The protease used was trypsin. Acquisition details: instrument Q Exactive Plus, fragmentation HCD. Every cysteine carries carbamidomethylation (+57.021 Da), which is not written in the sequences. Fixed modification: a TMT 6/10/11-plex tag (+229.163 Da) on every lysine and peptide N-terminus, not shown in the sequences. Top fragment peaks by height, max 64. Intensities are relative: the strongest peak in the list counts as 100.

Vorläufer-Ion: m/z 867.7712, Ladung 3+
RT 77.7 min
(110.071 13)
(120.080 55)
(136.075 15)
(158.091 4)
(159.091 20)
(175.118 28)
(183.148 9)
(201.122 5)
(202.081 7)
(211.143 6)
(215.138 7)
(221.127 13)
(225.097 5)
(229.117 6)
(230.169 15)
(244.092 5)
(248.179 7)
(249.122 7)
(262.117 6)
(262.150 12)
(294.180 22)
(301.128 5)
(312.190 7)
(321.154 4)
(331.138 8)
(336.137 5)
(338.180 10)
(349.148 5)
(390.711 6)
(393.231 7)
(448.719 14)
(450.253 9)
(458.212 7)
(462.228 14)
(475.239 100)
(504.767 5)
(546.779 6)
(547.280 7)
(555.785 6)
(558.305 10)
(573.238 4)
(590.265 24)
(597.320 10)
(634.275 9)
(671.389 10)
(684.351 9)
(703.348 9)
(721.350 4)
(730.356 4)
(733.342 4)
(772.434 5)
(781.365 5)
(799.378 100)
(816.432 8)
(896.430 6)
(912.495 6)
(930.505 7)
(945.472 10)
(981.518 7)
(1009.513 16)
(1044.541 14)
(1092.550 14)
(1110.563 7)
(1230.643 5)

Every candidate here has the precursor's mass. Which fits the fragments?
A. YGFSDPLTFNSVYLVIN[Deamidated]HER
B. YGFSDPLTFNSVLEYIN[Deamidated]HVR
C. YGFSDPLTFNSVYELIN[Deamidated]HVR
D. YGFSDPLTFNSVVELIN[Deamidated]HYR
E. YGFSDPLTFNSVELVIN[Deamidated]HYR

Chosen: D (YGFSDPLTFNSVVELIN[Deamidated]HYR).

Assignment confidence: high
Peak assignments: y1 at 175.12, y2 at 338.18, y3 at 475.24, y4 at 590.27, y5 at 703.35, y6 at 816.43, y7 at 945.47, y8 at 1044.54, y10 at 1230.64, b1 at 393.23, b2 at 450.25, b3 at 597.32, b4 at 684.35, b5 at 799.38, b6 at 896.43, b7 at 1009.51, b8 at 1110.56, y1-NH3 at 158.09, y2-NH3 at 321.15, y3-NH3 at 458.21, y4-NH3 at 573.24, b5-H2O at 781.37, b8-H2O at 1092.55, a7 at 981.52, internal PL-CO at 183.15, internal VE-CO at 201.12, internal NS at 202.08, internal PL at 211.14, internal LT at 215.14, internal TF-CO at 221.13, internal VE at 229.12, internal TF at 249.12, internal FN at 262.12, internal PLT-H2O at 294.18, internal HY at 301.13, internal PLT at 312.19, internal FNS-H2O at 331.14, internal FNS at 349.15, H immonium at 110.07, F immonium at 120.08, Y immonium at 136.08, tag ion at 230.17